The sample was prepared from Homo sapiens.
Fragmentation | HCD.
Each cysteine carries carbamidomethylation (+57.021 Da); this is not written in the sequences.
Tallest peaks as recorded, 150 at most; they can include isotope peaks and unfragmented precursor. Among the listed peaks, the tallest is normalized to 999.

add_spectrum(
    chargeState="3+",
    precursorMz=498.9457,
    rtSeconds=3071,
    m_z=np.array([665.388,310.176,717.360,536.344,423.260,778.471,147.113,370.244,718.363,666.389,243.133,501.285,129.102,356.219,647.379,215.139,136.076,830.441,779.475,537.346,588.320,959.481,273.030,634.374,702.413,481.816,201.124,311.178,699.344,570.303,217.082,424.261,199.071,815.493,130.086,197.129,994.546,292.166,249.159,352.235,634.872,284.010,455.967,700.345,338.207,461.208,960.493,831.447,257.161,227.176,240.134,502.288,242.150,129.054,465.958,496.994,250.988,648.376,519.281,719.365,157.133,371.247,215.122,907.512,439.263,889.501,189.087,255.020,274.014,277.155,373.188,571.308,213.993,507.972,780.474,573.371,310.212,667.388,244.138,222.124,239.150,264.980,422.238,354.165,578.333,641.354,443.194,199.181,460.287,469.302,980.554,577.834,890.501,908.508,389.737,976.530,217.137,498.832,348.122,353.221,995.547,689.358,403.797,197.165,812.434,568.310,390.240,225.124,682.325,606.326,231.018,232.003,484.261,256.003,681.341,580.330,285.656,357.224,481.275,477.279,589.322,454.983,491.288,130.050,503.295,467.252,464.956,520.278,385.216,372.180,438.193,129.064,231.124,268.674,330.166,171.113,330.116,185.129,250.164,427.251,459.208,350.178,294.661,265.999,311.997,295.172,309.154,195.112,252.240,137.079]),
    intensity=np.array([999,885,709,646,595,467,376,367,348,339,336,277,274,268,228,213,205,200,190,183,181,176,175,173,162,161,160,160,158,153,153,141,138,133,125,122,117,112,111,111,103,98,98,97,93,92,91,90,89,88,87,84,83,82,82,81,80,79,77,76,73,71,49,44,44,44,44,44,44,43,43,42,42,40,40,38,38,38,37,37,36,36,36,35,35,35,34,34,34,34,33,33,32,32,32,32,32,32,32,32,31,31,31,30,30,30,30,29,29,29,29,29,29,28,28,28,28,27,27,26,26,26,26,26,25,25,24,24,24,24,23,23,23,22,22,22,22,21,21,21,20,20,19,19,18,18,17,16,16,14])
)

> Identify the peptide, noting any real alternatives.
KQIMSELEILYK
Estimated confidence: 99%

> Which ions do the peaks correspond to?
147.113 is y1; 310.176 is y2; 423.260 is y3; 536.344 is y4; 268.674 is y4²⁺; 665.388 is y5; 778.471 is y6; 389.737 is y6²⁺; 907.512 is y7; 994.546 is y8; 257.161 is b2; 370.244 is b3; 501.285 is b4; 588.320 is b5; 294.661 is b5²⁺; 717.360 is b6; 830.441 is b7; 959.481 is b8; 129.102 is y1-H2O; 130.086 is y1-NH3; 292.166 is y2-H2O; 647.379 is y5-H2O; 889.501 is y7-H2O; 976.530 is y8-H2O; 239.150 is b2-H2O; 240.134 is b2-NH3; 352.235 is b3-H2O; 353.221 is b3-NH3; 484.261 is b4-NH3; 570.303 is b5-H2O; 285.656 is b5-H2O²⁺; 699.344 is b6-H2O; 350.178 is b6-H2O²⁺; 812.434 is b7-H2O; 189.087 is internal SE-CO; 199.071 is internal SE-H2O; 199.181 is internal IL-CO; 215.139 is internal EL-CO; 217.082 is internal SE; 225.124 is internal EL-H2O; 227.176 is internal IL; 242.150 is internal QI; 243.133 is internal EL; 249.159 is internal LY-CO; 277.155 is internal LY; 330.166 is internal SEL; 338.207 is internal LEI-H2O; 348.122 is internal MSE; 356.219 is internal LEI; 373.188 is internal QIM; 390.240 is internal ILY; 459.208 is internal SELE; 461.208 is internal IMSE; 469.302 is internal LEIL; 519.281 is internal EILY; 136.076 is immonium Y; 137.079 is immonium Y+i; 244.138 is internal EL+i; 250.164 is internal LY-CO+i; 311.178 is y2+i; 357.224 is internal LEI+i; 371.247 is b3+i; 424.261 is y3+i; 502.288 is b4+i; 503.295 is b4+2i; 537.346 is y4+i; 571.308 is b5-H2O+i; 589.322 is b5+i; 666.389 is y5+i; 667.388 is y5+2i; 700.345 is b6-H2O+i; 718.363 is b6+i; 719.365 is b6+2i; 779.475 is y6+i; 780.474 is y6+2i; 831.447 is b7+i; 890.501 is y7-H2O+i; 908.508 is y7+i; 960.493 is b8+i; 995.547 is y8+i

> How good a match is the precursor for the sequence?
The mass error is -0.7 ppm, as the calculated m/z is 498.9461.